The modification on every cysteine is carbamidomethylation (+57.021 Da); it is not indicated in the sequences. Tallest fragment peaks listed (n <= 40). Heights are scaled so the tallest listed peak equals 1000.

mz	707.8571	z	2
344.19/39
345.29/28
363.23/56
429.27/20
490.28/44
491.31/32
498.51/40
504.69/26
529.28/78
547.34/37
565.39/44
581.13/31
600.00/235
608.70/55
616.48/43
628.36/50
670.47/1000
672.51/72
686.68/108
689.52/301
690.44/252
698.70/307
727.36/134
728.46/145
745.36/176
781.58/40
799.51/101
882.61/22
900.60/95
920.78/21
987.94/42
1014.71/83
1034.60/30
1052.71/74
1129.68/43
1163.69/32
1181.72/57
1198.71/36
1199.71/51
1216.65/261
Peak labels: 363.23 y3; 670.47 y6; 799.51 y7; 900.60 y8; 1014.71 y9; 1129.68 y10; 565.39 y10^2; 1216.65 y11; 616.48 b6; 745.36 b7; 1052.71 b10; 1181.72 b11; 781.58 y7-H2O; 882.61 y8-H2O; 1198.71 y11-H2O; 1199.71 y11-NH3; 600.00 y11-H2O^2; 727.36 b7-H2O; 728.46 b7-NH3; 1034.60 b10-H2O; 1163.69 b11-H2O; 698.70 parent-H2O^2
Candidate: VVSDNTEPPIESK - confident, 99%
PTMs: none
Calculated monoisotopic mass: 1413.6987 Da
Error: +0.6 ppm
Intensity explained: 71%
Bonds covered: 8 of 12
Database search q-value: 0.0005
From protein: Uncharacterized protein (NWMN_0070, A0A0H3K636)
Protein positions: 189-201
Measured neutral mass: 1413.700 Da
Order taken from the database: P8-I10, S12-K13

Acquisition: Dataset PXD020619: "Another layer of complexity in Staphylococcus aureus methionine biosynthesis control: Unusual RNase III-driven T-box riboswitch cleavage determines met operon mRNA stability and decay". The biological source of the sample is Staphylococcus aureus subsp. aureus str. Newman. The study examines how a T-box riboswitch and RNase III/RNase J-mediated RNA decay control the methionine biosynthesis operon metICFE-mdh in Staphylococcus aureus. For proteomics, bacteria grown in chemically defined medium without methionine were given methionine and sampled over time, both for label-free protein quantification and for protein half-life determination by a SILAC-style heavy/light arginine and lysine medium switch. For digestion, trypsin was used. Fragments were measured at unit resolution, so match them within 0.5 m/z.